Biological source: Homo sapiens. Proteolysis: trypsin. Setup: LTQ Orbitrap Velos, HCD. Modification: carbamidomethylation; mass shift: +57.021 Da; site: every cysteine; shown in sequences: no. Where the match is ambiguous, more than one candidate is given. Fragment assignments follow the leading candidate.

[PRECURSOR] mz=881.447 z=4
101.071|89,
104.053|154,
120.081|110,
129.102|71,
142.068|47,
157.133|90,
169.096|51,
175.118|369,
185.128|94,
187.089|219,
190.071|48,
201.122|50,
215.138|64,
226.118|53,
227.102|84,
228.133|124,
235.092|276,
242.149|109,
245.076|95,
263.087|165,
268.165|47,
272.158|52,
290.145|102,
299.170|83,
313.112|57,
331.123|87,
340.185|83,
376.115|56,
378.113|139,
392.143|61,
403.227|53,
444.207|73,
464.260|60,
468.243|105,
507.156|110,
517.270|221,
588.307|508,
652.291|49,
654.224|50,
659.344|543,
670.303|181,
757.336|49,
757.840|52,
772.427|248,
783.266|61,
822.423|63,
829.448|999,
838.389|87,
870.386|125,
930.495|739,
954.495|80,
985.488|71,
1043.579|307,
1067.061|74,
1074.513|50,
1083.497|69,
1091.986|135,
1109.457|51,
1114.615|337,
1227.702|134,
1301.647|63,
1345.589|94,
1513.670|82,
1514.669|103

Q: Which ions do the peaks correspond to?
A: y(1) +R (175.118), y(2) +D (290.145), y(3) +L (403.227), y(4) +N (517.270), y(5) +A (588.307), y(6) +A (659.344), y(7) +L (772.427), y(8) +G (829.448), y(9) +T (930.495), y(10) +I (1043.579), y(11) +A (1114.615), y(12) +I (1227.702), b(2) +MM (263.087), b(3) +D (378.113), b(4) +E (507.156), b(5) +F (654.224), b(6) +E (783.266), b(9) +VNI (1109.457), b(11) +HV (1345.589), b(13) +PA (1513.670), b(13)²⁺ (757.336), b(15)²⁺ +PE (870.386), b(19)²⁺ (1091.986), b(2)-H2O (245.076), a(2) (235.092), int(IA-CO) (157.133), int(PA) (169.096), int(IA) (185.128), int(IT) (215.138), int(PE) (227.102), int(NI) (228.133), int(LQ) (242.149), int(VPA) (268.165), int(ITG) (272.158), int(ANL) (299.170), int(QSD-H2O) (313.112), int(QSD) (331.123), int(PEL) (340.185), int(MDE) (376.115), int(DEF) (392.143), int(LQSD) (444.207), int(VNIH) (464.260), int(PELQ) (468.243), int(PELQSD) (670.303), imm(Q) (101.071), imm(M) (104.053), imm(F) (120.081), b(13)²⁺ 13C (757.840), b(13) 13C (1514.669)

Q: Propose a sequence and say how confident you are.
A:
1. MMDEFEVNIHVPAPELQSDIIAITGLAANLDR - very strong, 99%

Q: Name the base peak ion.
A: The ion observed at m/z 829.448 is y(8). It represents the last 8 residues (GLAANLDR), charge 1+.

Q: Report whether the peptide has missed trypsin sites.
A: There are none.